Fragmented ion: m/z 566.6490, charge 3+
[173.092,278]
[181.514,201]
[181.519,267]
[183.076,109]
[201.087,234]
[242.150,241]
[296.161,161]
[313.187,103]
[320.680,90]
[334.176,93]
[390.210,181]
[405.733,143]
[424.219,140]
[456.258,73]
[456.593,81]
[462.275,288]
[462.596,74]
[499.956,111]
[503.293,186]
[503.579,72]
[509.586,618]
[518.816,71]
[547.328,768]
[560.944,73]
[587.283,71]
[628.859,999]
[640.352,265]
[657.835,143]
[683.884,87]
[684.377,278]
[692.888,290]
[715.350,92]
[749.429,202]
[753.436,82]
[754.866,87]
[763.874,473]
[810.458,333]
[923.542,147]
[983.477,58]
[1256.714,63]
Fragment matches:
390.210  y4
503.293  y5
640.352  y6
320.680  y6^2+
753.436  y7
810.458  y8
405.733  y8^2+
923.542  y9
462.275  y9^2+
518.816  y10^2+
547.328  y11^2+
1256.714  y12
628.859  y12^2+
692.888  y13^2+
749.429  y14^2+
499.956  y14^3+
201.087  b2
683.884  y13-18^2+
684.377  y13-17^2+
183.076  b2-18
296.161  b3-18
424.219  b4-18
587.283  b5-18
173.092  a2
242.150  int(LQ)
313.187  int(ALQ)
334.176  int(YGL)
Putative IDs:
- EALQYGLLGLHLGGTR (prob. 99%)
Theoretical neutral mass: 1696.9261 Da; Precursor error: -0.5 ppm; Explained intensity: 72%; Bond coverage: 11 of 15; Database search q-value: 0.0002; Residues whose order the peaks leave open: E1-A2, G13-R16

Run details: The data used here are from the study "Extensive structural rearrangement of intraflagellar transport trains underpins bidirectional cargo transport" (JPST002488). Organism of origin: Chlamydomonas reinhardtii. Recorded for this sample: strain: CC-4422 (dhc1b-3, mt+); genotype: dhc1b-3 temperature-sensitive dynein-2 heavy chain mutant; material: cilia; treatment: 34 °C for 10 hours, in situ DSSO cross-linking; medium: Tris-acetate-phosphate (TAP); extract: DSSO cross-linked peptides, size exclusion chromatography fraction; fraction: SEC C4. Peptides were produced with trypsin as the protease. Analysis was carried out on Orbitrap Eclipse.